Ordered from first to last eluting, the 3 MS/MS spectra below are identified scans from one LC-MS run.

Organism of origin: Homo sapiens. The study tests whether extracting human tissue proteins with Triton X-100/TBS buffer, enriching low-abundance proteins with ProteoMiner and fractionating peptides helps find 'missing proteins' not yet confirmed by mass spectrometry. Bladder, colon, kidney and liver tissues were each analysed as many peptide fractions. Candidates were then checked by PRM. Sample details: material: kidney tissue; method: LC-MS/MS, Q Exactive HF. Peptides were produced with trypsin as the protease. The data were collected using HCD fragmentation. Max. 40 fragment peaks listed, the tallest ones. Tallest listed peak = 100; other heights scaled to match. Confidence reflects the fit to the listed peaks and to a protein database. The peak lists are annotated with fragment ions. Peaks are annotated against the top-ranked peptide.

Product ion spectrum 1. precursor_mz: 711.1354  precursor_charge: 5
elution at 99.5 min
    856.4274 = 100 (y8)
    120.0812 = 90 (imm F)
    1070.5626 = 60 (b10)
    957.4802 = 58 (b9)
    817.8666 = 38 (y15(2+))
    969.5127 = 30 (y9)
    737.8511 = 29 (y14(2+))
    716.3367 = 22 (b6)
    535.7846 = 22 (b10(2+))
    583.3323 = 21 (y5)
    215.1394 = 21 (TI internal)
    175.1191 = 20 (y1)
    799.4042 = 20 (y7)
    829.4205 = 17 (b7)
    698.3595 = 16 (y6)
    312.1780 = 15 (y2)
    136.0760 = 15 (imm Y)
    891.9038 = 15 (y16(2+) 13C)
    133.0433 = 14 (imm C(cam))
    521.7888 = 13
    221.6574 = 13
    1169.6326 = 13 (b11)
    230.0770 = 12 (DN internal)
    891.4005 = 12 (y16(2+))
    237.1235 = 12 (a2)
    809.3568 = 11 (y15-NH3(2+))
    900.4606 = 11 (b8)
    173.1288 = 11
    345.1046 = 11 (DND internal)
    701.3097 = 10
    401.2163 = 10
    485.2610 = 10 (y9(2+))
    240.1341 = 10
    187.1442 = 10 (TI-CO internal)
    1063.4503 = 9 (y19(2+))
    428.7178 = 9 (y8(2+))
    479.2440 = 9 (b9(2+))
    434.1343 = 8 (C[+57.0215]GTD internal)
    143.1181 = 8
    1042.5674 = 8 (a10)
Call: TYSHLNIAGLVGSIDNDFC[+57.0215]GTDMTIGTDSALHR
P(correct): 99%
Theoretical neutral mass: 3550.6457 Da
Matched intensity: 91%

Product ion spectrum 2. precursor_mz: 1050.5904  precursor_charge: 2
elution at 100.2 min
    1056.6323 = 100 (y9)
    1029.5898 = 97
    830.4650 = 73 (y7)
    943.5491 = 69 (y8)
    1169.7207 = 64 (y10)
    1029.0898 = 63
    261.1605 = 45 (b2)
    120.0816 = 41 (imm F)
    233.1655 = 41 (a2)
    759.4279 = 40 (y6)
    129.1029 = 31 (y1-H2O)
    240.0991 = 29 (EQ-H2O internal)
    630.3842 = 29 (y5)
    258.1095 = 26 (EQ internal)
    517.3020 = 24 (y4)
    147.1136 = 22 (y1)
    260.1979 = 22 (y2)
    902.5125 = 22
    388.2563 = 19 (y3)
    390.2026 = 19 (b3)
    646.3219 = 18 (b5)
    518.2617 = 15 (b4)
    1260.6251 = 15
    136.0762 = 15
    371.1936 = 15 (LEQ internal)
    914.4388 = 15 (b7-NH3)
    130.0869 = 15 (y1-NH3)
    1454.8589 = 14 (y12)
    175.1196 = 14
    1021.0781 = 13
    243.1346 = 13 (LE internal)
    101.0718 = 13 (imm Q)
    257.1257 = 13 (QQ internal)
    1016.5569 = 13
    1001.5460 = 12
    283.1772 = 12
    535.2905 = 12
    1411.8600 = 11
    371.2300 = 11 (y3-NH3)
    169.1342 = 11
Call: FLEQQNK[+43.0058]ILLAELEQLK
P(correct): 99%
Theoretical neutral mass: 2099.1627 Da
Matched intensity: 73%

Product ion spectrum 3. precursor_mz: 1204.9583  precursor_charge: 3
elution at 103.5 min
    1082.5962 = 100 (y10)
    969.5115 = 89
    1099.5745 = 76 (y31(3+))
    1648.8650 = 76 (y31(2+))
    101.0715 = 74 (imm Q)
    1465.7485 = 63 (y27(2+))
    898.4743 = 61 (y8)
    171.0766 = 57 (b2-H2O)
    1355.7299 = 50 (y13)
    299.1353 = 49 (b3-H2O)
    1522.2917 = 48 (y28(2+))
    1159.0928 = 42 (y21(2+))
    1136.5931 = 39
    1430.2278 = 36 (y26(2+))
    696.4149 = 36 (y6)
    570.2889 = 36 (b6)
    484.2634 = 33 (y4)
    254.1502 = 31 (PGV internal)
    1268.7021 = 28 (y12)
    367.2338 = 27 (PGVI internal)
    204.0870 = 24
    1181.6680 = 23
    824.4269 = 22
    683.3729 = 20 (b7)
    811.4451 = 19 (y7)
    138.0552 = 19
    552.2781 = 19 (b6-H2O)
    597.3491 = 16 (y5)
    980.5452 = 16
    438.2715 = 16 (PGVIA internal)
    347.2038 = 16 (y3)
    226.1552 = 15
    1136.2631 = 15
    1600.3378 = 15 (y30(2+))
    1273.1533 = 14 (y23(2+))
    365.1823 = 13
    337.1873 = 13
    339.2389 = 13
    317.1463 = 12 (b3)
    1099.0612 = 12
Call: STQPGVIASQVLDLRDDEFSVSSVLASDVIHATR
P(correct): 99%
Theoretical neutral mass: 3611.8431 Da
Matched intensity: 77%